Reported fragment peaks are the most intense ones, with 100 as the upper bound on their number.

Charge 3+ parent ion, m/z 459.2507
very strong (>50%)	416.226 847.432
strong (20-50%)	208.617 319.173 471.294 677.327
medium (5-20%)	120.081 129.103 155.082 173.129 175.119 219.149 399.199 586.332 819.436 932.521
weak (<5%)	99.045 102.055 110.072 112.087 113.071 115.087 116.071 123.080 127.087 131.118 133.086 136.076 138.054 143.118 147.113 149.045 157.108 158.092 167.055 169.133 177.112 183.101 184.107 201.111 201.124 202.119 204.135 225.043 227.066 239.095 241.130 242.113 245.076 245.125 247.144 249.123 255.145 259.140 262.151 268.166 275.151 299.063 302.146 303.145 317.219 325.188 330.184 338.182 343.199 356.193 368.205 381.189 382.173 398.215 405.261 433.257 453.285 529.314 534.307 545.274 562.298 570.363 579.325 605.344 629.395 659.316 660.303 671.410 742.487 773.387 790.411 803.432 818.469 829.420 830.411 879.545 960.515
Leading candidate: RYLEDLGIPGSR
Confidence in the match: 0.99
PTMs: none
Formula: C60H98N18O19
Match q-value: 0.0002
From protein: Peptidoglycan-associated lipoprotein (pal, A0A0K2GHI1)
Residues: 190-201
Species: Nitrospira moscoviensis
Assignments:
immonium E	102.055
immonium R-NH3	112.087
PG-CO internal	127.087
immonium Y	136.076
PG internal	155.082
y1-H2O	157.108
y1-NH3	158.092
y1	175.119
y4²⁺	208.617
ED-H2O internal	227.066
PGS internal	242.113
ED internal	245.076
y2-NH3	245.125
y2	262.151
GIP internal	268.166
y3-NH3	302.146
b2-NH3	303.145
y3	319.173
GIPG internal	325.188
y4-H2O	398.215
y4-NH3	399.199
a3	405.261
y4	416.226
b3	433.257
y5	529.314
a4	534.307
b4-NH3	545.274
b4	562.298
y6	586.332
b5-H2O	659.316
b5-NH3	660.303
b5	677.327
b6-NH3	773.387
b6	790.411
a7	819.436
b7-H2O	829.420
b7-NH3	830.411
b7	847.432
a8	932.521
b8	960.515

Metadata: The sample was sourced from Nitrospira moscoviensis. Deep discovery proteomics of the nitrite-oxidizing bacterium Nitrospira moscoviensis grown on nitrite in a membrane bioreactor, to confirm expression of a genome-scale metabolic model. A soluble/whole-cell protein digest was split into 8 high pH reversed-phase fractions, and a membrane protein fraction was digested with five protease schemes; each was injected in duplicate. Sample conditions: strain: M-1; genome: NZ_CP011801.1; material: cells; medium: NOB mineral salts medium with nitrite; setting: membrane bioreactor, steady state; extract: membrane protein fraction (DDM solubilised). Protease used: trypsin. Data were collected on Q Exactive.